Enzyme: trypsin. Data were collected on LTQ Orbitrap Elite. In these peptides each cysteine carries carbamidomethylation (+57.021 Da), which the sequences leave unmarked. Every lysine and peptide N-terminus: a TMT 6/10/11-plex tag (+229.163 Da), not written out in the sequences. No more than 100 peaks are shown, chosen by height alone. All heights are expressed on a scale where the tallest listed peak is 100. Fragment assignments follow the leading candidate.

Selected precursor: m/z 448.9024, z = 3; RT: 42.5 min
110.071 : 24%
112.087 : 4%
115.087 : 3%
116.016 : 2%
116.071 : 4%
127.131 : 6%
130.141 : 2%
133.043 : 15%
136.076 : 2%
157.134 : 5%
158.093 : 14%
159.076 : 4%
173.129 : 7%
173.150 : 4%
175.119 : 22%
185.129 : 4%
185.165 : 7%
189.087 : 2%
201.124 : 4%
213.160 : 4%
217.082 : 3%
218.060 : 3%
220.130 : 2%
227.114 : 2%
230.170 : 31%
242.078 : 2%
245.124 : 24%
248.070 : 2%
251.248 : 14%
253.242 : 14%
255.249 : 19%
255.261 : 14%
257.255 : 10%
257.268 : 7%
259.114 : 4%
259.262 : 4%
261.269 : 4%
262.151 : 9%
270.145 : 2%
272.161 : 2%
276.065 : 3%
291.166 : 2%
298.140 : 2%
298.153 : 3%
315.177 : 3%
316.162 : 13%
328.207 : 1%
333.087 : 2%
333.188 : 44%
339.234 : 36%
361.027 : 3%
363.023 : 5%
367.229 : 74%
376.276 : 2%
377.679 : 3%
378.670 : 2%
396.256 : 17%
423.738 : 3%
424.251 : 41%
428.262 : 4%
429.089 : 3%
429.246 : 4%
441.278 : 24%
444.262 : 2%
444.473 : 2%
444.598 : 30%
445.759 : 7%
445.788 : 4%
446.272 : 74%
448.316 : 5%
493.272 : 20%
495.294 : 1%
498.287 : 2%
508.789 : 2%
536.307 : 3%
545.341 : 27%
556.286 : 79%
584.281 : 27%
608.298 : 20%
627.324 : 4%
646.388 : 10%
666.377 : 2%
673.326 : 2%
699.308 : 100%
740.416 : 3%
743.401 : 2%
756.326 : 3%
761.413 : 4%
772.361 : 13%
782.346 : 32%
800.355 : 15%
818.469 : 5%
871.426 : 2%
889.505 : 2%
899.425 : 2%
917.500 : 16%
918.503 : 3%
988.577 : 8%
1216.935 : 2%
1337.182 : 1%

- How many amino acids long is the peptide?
  10 residues in total.

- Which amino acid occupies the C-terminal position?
  R (arginine).

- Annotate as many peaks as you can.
  175.119 y1; 262.151 y2; 333.188 y3; 446.272 y4; 545.341 y5; 646.388 y6; 761.413 y7; 367.229 b1; 424.251 b2; 584.281 b3; 699.308 b4; 800.355 b5; 899.425 b6; 158.093 y1-NH3; 245.124 y2-NH3; 315.177 y3-H2O; 316.162 y3-NH3; 428.262 y4-H2O; 429.246 y4-NH3; 743.401 y7-H2O; 782.346 b5-H2O; 339.234 a1; 396.256 a2; 556.286 a3; 772.361 a5; 871.426 a6; 157.134 internal IA-CO; 159.076 internal AS; 173.129 internal TV-CO; 185.129 internal IA; 185.165 internal VI-CO; 189.087 internal DT-CO; 201.124 internal TV; 213.160 internal VI; 217.082 internal DT; 218.060 internal GC; 248.070 internal CD-CO; 272.161 internal IAS; 276.065 internal CD; 333.087 internal GCD; 110.071 imm(H); 112.087 imm(R-NH3); 133.043 imm(C(cam)); 230.170 whole tag; 127.131 reporter; 130.141 reporter

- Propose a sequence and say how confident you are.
  HGCDTVIASR
Posterior probability: 0.99

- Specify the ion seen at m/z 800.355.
  The annotation at m/z 800.355 is b5, which stands for the first 5 residues (HGCDT), charge 1+.

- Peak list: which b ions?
  b1, b2, b3, b4, b5 and b6.

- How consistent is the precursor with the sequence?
  Calc. m/z 448.9012, error +2.6 ppm.

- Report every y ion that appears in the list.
  y1, y2, y3, y4, y5, y6 and y7.